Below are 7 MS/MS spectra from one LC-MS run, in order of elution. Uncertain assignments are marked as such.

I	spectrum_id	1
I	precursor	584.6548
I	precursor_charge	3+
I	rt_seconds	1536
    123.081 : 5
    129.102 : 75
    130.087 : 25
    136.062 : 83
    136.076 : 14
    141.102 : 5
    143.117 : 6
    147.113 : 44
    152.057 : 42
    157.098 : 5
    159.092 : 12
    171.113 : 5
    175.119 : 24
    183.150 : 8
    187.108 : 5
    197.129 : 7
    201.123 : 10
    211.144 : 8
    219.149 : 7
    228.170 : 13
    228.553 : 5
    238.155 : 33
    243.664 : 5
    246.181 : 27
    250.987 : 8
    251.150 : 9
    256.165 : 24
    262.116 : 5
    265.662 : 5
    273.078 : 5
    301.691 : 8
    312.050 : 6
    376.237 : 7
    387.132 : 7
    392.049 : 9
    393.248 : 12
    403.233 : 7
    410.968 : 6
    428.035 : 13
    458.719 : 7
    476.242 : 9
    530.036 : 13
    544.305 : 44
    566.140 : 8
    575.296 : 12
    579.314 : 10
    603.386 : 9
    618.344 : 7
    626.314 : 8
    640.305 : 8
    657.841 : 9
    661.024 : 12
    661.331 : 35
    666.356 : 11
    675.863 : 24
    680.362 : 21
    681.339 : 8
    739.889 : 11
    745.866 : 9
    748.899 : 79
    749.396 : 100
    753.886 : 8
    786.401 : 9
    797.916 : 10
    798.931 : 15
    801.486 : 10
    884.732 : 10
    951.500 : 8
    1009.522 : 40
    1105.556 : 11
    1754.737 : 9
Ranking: {"[+27.9949]-KVFNYRDPTPLFVK": 0.85}
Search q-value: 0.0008; Observed mass: 1750.943 Da
Labelled peaks: [(129.10, "a1"), (130.09, "y1-NH3"), (136.08, "imm. Y"), (147.11, "y1"), (157.10, "b1"), (197.13, "y3++"), (228.17, "a2"), (238.16, "b2-H2O"), (246.18, "y2"), (256.17, "b2"), (393.25, "y3"), (403.23, "b3"), (476.24, "b7++"), (575.30, "b9++"), (603.39, "y5"), (618.34, "y10++"), (666.36, "y11-H2O++"), (680.36, "b11++"), (739.89, "y12-H2O++"), (748.90, "y12++"), (749.40, "y12++ M+1"), (753.89, "b12++"), (801.49, "y7")]

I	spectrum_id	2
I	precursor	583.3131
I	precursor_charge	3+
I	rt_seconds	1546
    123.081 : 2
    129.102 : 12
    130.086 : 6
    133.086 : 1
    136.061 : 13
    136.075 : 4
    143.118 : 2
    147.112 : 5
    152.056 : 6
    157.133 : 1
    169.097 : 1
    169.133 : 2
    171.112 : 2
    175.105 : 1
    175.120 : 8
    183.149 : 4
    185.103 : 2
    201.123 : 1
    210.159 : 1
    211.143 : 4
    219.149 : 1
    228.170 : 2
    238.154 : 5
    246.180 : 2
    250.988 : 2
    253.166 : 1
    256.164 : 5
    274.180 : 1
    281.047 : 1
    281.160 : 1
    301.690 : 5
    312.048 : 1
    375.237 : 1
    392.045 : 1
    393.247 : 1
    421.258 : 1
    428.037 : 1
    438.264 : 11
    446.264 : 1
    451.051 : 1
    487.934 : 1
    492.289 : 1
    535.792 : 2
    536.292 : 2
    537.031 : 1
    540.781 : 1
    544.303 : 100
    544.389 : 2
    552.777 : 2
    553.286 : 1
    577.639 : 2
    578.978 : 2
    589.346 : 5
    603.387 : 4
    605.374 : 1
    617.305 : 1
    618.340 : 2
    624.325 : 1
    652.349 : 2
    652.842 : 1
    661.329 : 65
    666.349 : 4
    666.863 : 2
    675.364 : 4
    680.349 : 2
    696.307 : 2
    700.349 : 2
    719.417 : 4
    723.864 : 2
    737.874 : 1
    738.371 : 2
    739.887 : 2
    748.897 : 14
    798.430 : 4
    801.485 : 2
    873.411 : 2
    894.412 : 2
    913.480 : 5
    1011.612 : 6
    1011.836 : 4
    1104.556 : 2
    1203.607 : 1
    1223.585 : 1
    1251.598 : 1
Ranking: {"[+27.9949]-RIFTDPDRNALFVR": 0.90}
Observed mass: 1746.917 Da
Labelled peaks: [(175.12, "y1"), (185.10, "b1"), (281.16, "b2-NH3"), (421.26, "y3"), (438.26, "y7++"), (535.79, "y9-NH3++"), (536.29, "y9-NH3++ M+1"), (544.30, "y9++"), (577.64, "parent-NH3+++"), (605.37, "y5"), (652.35, "y11++"), (661.33, "b5"), (719.42, "y6"), (737.87, "b12++"), (738.37, "b12++ M+1"), (873.41, "b7")]

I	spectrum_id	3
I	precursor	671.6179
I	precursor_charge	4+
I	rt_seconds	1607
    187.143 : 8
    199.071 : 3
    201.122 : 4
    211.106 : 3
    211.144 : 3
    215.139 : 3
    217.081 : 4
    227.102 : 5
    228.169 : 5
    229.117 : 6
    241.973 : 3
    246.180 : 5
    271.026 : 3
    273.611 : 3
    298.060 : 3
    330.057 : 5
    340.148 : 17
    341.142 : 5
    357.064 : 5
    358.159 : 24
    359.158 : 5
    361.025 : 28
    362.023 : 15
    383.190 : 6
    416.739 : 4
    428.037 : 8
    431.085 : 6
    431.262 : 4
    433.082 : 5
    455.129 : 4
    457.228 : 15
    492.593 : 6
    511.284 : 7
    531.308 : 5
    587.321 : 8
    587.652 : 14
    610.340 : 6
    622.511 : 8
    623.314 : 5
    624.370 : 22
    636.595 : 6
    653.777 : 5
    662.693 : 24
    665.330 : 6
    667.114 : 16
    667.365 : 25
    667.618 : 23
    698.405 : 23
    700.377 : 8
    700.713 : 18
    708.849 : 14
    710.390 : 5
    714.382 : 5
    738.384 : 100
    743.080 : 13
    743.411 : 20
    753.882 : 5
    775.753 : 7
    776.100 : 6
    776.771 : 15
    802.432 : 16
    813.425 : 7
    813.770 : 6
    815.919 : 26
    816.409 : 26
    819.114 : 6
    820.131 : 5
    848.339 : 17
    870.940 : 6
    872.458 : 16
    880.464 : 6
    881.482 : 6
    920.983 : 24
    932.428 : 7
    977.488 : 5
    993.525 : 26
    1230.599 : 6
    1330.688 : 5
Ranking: {"[+27.9949]-ISEVKLPEGVKPAMDRDFVIANVK": 0.35}
Observed mass: 2682.442 Da
Labelled peaks: [(199.07, "int(SE-H2O)"), (201.12, "a2"), (211.11, "b2-H2O"), (211.14, "int(LP)"), (217.08, "int(SE)"), (227.10, "int(PE)"), (228.17, "y2-H2O"), (229.12, "b2"), (246.18, "y2"), (340.15, "b3-H2O"), (358.16, "b3"), (383.19, "int(PEGV)"), (431.26, "y4"), (457.23, "b4"), (492.59, "y13+++"), (511.28, "int(PEGVK)"), (531.31, "y9++"), (587.32, "y16+++"), (587.65, "y16+++ M+1"), (662.69, "y18+++"), (667.11, "parent-H2O++++"), (667.37, "parent-NH3++++"), (667.62, "parent-NH3++++ M+1"), (698.41, "b6"), (700.38, "y19+++"), (700.71, "y19+++ M+1"), (738.38, "y13++"), (743.08, "y20+++"), (743.41, "y20+++ M+1"), (776.10, "y21+++"), (802.43, "y14++"), (813.43, "b22+++"), (819.11, "y22+++"), (993.53, "y18++")]

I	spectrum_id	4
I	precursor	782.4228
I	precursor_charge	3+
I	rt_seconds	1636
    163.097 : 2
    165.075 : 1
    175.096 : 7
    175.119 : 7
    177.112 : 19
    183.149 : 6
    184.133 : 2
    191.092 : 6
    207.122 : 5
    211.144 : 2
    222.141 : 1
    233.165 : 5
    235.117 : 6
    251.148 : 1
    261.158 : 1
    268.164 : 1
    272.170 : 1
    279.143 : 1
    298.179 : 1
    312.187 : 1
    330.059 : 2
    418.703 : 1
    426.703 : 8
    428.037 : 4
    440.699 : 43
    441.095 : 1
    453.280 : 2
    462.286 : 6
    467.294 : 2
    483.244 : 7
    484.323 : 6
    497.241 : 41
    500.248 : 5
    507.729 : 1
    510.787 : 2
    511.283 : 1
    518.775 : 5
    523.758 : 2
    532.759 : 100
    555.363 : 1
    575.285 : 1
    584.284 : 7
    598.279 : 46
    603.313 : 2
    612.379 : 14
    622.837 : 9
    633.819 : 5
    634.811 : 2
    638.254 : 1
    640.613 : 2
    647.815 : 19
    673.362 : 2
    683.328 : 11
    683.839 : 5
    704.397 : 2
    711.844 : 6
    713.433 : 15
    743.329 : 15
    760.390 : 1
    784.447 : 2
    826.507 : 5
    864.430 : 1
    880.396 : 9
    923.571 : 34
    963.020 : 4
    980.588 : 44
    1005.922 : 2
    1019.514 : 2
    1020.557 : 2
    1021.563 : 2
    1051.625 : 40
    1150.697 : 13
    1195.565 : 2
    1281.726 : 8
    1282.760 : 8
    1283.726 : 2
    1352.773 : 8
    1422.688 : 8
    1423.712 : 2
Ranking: {"[+27.9949]-SRIDGGEHLAMVAGPLTGAPLVR": 0.40, "S[+27.9949]RIDGGEHLAMVAGPLTGAPLVR": 0.10}
Observed mass: 2344.247 Da
Labelled peaks under the best match: [(175.12, "y1"), (183.15, "int(PL-CO)"), (211.14, "int(PL)"), (251.15, "int(HL)"), (268.16, "int(GPL)"), (298.18, "y6-NH3++"), (440.70, "b8++"), (453.28, "y9-H2O++"), (462.29, "y9++"), (467.29, "y4-NH3"), (484.32, "y4"), (497.24, "b9++"), (500.25, "b4"), (523.76, "b10-H2O++"), (532.76, "b10++"), (555.36, "y5"), (598.28, "b11++"), (612.38, "y6"), (647.82, "b12++"), (683.33, "b13++"), (711.84, "b14++"), (713.43, "y7"), (743.33, "b7"), (826.51, "y8"), (880.40, "b8"), (923.57, "y9"), (980.59, "y10"), (1051.63, "y11"), (1150.70, "y12"), (1195.57, "b11"), (1281.73, "y13"), (1352.77, "y14"), (1422.69, "b14")]

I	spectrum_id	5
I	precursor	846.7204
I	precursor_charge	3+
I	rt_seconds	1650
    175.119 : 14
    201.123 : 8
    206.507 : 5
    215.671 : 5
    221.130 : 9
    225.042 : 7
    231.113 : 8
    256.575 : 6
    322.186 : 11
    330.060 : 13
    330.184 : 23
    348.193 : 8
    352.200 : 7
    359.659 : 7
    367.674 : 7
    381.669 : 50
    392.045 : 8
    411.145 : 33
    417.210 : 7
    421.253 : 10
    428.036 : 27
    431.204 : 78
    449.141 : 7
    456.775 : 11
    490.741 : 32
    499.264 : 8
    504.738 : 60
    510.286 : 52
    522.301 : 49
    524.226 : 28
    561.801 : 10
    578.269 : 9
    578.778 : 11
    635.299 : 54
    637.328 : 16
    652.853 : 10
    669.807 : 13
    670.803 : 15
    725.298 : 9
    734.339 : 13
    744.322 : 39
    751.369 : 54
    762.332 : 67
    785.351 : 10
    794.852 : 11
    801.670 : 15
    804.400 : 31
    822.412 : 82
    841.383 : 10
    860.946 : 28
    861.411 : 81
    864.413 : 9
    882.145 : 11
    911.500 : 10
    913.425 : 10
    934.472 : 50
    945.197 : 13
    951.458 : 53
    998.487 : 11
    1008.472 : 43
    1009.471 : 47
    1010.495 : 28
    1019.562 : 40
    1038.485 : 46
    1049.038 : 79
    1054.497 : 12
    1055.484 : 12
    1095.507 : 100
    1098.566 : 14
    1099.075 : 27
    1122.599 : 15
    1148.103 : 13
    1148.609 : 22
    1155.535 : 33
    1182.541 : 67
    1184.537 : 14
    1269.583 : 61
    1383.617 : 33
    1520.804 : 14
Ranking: {"[+27.9949]-MGGHLTHVFFNSSGSEANDTVFR": 0.90}
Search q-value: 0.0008; Observed mass: 2537.139 Da
Labelled peaks: [(175.12, "y1"), (201.12, "int(TV)"), (322.19, "y2"), (348.19, "int(TVF)"), (352.20, "int(HLT)"), (367.67, "y6-NH3++"), (381.67, "b7++"), (411.15, "b4"), (421.25, "y3"), (431.20, "b8++"), (504.74, "b9++"), (522.30, "y4"), (524.23, "b5"), (578.27, "b10++"), (635.30, "b11++"), (637.33, "y5"), (669.81, "b12-H2O++"), (734.34, "y6-NH3"), (744.32, "b7-H2O"), (751.37, "y6"), (762.33, "b7"), (785.35, "b15-H2O++"), (804.40, "y7-H2O"), (822.41, "y7"), (861.41, "b8"), (951.46, "y8"), (1008.47, "b9"), (1009.47, "b9 M+1"), (1038.49, "y9"), (1055.48, "y19-H2O++"), (1095.51, "y10"), (1155.54, "b10"), (1182.54, "y11"), (1269.58, "b11"), (1383.62, "y13")]

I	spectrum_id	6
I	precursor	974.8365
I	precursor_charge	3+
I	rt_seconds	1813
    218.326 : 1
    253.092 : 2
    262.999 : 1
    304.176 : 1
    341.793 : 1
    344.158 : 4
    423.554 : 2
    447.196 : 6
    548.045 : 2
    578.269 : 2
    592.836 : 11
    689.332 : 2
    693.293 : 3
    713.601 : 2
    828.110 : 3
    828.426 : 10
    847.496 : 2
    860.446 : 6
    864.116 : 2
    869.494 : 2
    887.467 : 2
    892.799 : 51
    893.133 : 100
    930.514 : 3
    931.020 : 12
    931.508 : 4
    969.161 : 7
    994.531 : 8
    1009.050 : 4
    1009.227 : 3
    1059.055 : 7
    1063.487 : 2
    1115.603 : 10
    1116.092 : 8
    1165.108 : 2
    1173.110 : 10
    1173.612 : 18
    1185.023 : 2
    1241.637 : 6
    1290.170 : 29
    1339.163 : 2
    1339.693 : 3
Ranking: {"[+27.9949]-AFPPHDIEQPVFRPVTSEAFAAQLAR": 0.30}
Observed mass: 2921.488 Da
Labelled peaks: [(344.16, "b3"), (447.20, "int(PPHD)"), (578.27, "b5"), (693.29, "b6"), (860.45, "y23+++"), (892.80, "y24+++"), (893.13, "y24+++ M+1"), (930.51, "y17++"), (969.16, "parent-NH3+++"), (994.53, "y18++"), (1059.06, "y19++"), (1063.49, "b9"), (1115.60, "y20++"), (1173.11, "y21++"), (1173.61, "y21++ M+1"), (1241.64, "y22++"), (1290.17, "y23++"), (1339.16, "b24++")]

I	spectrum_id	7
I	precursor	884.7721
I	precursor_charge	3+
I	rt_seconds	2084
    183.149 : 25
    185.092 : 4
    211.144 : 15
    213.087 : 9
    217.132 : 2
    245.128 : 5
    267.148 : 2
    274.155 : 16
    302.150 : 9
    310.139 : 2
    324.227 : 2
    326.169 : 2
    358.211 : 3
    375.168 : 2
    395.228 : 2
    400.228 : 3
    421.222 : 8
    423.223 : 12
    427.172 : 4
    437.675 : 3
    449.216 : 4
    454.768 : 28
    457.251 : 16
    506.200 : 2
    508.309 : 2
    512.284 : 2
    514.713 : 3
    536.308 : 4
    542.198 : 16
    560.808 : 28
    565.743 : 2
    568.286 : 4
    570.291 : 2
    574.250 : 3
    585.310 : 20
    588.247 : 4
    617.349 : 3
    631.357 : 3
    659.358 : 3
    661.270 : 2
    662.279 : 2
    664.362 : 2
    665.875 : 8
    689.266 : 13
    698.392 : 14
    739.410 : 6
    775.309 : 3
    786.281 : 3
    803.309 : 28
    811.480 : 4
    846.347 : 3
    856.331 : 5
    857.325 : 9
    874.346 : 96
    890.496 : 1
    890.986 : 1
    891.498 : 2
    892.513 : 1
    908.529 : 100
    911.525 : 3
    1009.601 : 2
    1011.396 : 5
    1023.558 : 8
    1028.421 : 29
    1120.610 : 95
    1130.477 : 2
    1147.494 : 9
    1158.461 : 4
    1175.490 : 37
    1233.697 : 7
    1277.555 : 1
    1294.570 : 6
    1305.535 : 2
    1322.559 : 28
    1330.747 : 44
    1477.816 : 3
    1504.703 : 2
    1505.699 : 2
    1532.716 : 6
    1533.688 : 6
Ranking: {"[+27.9949]-FNHDFNAPGFFPLPDPLIQGPGAR": 0.85}
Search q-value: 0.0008; Observed mass: 2651.294 Da
Labelled peaks: [(183.15, "int(PL-CO)"), (185.09, "int(PD-CO)"), (211.14, "int(PL)"), (213.09, "int(PD)"), (217.13, "int(FP-CO)"), (245.13, "int(FP)"), (302.15, "int(PGF)"), (310.14, "int(PDP)"), (324.23, "int(PLI)"), (326.17, "int(LPD)"), (358.21, "int(FPL)"), (400.23, "y4"), (423.22, "int(PLPD)"), (427.17, "b3"), (437.68, "b7++"), (449.22, "int(PGFF)"), (454.77, "y9++"), (457.25, "y5"), (506.20, "b9-NH3++"), (512.28, "y10++"), (514.71, "b9++"), (536.31, "int(PDPLI)"), (542.20, "b4"), (560.81, "y11++"), (568.29, "y6-NH3"), (585.31, "y6"), (588.25, "b10++"), (617.35, "y12++"), (659.36, "int(PGFFPL)"), (661.27, "a5"), (664.36, "int(PDPLIQ)"), (665.88, "y13++"), (689.27, "b5"), (698.39, "y7"), (739.41, "y14++"), (775.31, "a6"), (786.28, "b6-NH3"), (803.31, "b6"), (811.48, "y8"), (846.35, "a7"), (856.33, "b7-H2O"), (857.33, "b7-NH3"), (874.35, "b7"), (891.50, "y9-NH3"), (908.53, "y9"), (1011.40, "b9-NH3"), (1023.56, "y10"), (1028.42, "b9"), (1120.61, "y11"), (1147.49, "a10"), (1158.46, "b10-NH3"), (1175.49, "b10"), (1233.70, "y12"), (1294.57, "a11"), (1305.54, "b11-NH3"), (1322.56, "b11"), (1330.75, "y13"), (1477.82, "y14")]

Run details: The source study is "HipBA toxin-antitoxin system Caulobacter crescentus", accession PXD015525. The biological source of the sample is Caulobacter vibrioides NA1000. The sample: strain: NA1000; material: cells; genotype: wild type; time: exponential phase; medium: PYE; extract: SCX fraction, IMAC phosphopeptide enrichment. The proteins underwent trypsin digestion. The fragmentation method was HCD, and the measurements were made on Q Exactive.